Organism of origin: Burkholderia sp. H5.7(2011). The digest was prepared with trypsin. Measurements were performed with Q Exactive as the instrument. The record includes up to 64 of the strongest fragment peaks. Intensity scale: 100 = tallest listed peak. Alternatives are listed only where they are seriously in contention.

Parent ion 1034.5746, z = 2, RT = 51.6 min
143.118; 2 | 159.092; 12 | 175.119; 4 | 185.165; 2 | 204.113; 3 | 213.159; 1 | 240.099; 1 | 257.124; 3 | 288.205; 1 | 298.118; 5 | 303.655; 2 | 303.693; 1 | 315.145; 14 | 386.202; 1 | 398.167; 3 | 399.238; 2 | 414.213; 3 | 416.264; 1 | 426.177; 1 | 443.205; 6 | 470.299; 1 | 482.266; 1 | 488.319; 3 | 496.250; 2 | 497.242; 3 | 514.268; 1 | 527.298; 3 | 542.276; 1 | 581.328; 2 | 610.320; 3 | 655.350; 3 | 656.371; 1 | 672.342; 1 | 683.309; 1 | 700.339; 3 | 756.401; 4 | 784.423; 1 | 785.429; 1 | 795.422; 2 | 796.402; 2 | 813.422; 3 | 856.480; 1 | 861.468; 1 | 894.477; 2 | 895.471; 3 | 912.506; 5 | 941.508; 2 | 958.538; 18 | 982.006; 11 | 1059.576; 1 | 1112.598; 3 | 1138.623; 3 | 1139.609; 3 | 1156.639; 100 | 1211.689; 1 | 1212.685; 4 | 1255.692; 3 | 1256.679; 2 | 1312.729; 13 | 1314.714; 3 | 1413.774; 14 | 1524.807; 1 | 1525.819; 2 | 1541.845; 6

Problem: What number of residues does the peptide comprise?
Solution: It contains 18 residues.

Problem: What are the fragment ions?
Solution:
159.092 → immonium W
175.119 → y1+
185.165 → a2+
213.159 → b2+
257.124 → int(QQ)
288.205 → y2+
315.145 → int(WQ)
386.202 → int(QTGV)
399.238 → b3+
414.213 → int(VWQ)
443.205 → int(WQQ)
488.319 → y4+
527.298 → b4+
542.276 → int(VWQQ)
655.350 → b5+
756.401 → b6+
785.429 → a7+
795.422 → b7-H2O+
796.402 → b7-NH3+
813.422 → b7+
861.468 → y7+
894.477 → b8-H2O+
895.471 → b8-NH3+
912.506 → b8+
941.508 → y8-NH3+
958.538 → y8+
1059.576 → y9+
1138.623 → y10-H2O+
1139.609 → y10-NH3+
1156.639 → y10+
1255.692 → y11+
1312.729 → y12+
1413.774 → y13+
1524.807 → y14-NH3+
1525.819 → y14-NH3+ isotope
1541.845 → y14+

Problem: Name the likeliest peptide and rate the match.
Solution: LVWQQTGVPTPPFETVLR
Estimated probability: 99%
Runners-up: none

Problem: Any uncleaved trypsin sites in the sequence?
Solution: No missed sites.

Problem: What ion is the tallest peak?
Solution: Identity of m/z 1156.639: y10+ - the last 10 residues (PTPPFETVLR), charge 1+.

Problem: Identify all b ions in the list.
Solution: b2, b3, b4, b5, b6, b7 and b8.